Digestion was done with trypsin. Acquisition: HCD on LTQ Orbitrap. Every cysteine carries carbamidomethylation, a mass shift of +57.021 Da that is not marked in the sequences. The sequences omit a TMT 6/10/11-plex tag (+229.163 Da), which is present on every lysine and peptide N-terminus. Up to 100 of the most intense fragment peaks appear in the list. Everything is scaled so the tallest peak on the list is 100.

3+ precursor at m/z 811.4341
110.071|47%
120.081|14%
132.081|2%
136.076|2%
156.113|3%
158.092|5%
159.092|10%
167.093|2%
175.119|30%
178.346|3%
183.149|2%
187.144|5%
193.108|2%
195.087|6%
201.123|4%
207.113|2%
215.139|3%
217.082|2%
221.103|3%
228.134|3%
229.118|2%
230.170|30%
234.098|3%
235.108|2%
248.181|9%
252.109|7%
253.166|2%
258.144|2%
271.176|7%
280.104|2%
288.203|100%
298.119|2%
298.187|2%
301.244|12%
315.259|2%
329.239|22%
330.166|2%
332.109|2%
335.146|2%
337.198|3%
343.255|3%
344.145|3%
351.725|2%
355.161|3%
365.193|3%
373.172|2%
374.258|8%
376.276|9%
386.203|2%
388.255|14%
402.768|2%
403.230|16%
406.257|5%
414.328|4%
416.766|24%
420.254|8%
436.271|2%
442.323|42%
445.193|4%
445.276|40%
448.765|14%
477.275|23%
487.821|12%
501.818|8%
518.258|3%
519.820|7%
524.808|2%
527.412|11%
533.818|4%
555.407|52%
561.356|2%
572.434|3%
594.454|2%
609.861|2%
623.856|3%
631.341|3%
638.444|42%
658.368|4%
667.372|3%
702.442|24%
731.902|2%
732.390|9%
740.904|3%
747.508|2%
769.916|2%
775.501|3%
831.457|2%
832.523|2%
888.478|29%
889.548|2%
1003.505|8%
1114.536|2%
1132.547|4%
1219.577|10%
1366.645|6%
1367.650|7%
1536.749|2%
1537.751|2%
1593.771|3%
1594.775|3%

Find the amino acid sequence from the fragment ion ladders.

Neutral mass 2431.280 Da (precursor m/z 811.4341, 3+).

y series (read from the C-terminus; start 19.018, water plus a proton):
y1 175.119: +156.101 = R
y2 288.203: +113.084 = L/I
y3 403.230: +115.027 = D
y4 518.258: +115.028 = D
y5 631.341: +113.083 = L/I
y6 732.390: +101.049 = T
y7 831.457: +99.067 = V
y8 888.478: +57.021 = G
y9 1003.505: +115.027 = D
y10 1132.547: +129.042 = E
y11 1219.577: +87.030 = S
y12 1366.645: +147.068 = F
y14 1536.749: +170.104 = a gap consistent with A + V, or G + L/I
y15 1593.771: +57.022 = G
From the end of the y ladder to the whole peptide (MH+): 838.52 = residues left unassigned

The b series is read from the N-terminus and starts from a proton (1.007):
b1 329.239: +328.232 = V with the terminal +229.16
b2 442.323: +113.084 = L/I
b3 555.407: +113.084 = L/I
b4 702.442: +147.035 = M(+15.99)

b 702.442 plus y 1593.771 differs from the neutral mass plus two protons by 137.08 = H

What the steps support is VLLM(ox)HG(170.104 Da)FSEDGVTLDDLR; they leave the rest open. L = Leu or Ile.

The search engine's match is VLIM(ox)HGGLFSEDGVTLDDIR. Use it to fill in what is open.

- GL: calculated 170.106, observed 170.104
Its calculated mass is 2431.262 Da, and the precursor gives 2431.280.

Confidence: probable
Fragment matches: y1 = 175.119 | y2 = 288.203 | y3 = 403.230 | y4 = 518.258 | y5 = 631.341 | y6 = 732.390 | y7 = 831.457 | y8 = 888.478 | y9 = 1003.505 | y10 = 1132.547 | y11 = 1219.577 | y12 = 1366.645 | y14 = 1536.749 | y15 = 1593.771 | b1 = 329.239 | b2 = 442.323 | b3 = 555.407 | b4 = 702.442 | b5^2+ = 420.254 | b6^2+ = 448.765 | b7^2+ = 477.275 | b8^2+ = 533.818 | y1-NH3 = 158.092 | y2-NH3 = 271.176 | y3-NH3 = 386.203 | y10-H2O = 1114.536 | b4-CH4SO = 638.444 | b5-CH4SO = 775.501 | b6-CH4SO = 832.523 | b7-CH4SO = 889.548 | b8-H2O^2+ = 524.808 | a1 = 301.244 | a2 = 414.328 | a3 = 527.412 | int HG-CO = 167.093 | int TL-CO = 187.144 | int HG = 195.087 | int VT = 201.123 | int FS-CO = 207.113 | int TL = 215.139 | int SE = 217.082 | int GGL = 228.134 | int LD = 229.118 | int FS = 235.108 | int HGG = 252.109 | int GVT = 258.144 | int TLD = 330.166 | int SED = 332.109 | int LDD = 344.145 | int HGGL = 365.193 | int DGVT = 373.172 | int TLDD = 445.193 | H immonium = 110.071 | F immonium = 120.081 | tag ion = 230.170 | y12 13C = 1367.650 | y14 13C = 1537.751 | y15 13C = 1594.775